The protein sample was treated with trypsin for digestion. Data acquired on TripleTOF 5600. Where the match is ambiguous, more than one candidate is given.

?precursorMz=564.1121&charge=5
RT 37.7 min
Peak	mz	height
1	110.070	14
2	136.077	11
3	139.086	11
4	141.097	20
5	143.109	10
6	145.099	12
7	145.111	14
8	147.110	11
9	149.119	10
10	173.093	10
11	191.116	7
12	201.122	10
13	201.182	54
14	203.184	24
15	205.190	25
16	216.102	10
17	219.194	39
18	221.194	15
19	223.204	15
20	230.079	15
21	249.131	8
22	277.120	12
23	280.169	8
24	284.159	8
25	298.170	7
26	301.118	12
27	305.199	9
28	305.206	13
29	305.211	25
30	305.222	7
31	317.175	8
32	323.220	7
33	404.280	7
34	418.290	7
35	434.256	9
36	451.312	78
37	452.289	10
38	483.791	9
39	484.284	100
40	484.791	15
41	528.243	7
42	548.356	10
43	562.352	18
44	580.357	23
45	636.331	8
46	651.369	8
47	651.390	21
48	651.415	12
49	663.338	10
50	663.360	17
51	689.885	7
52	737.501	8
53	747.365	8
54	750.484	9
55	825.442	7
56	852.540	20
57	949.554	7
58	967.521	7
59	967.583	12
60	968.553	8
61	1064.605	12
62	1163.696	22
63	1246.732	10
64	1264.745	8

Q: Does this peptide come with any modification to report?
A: Yes, the peptide has an iTRAQ 8-plex tag on the N-terminus, an iTRAQ 8-plex tag on K1 and an iTRAQ 8-plex tag on K17.

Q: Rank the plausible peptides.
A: (+304.21)-K(+304.21)DDPVTNLNNAFEVAEK(+304.21)
P(correct): 99%
Alternatives: -

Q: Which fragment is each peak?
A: b3^2+ 484.284, y1 451.312, intact tag 305.211, y2 580.357, b5 1163.696, y3 651.390, b2 852.540, y2-H2O 562.352, y9^2+ 663.360, b3 967.583, b4 1064.605, b6-H2O 1246.732, b1 737.501, b6 1264.745, b3-H2O 949.554, b7^2+ 689.885

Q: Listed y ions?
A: y1, y2, y3 and y9.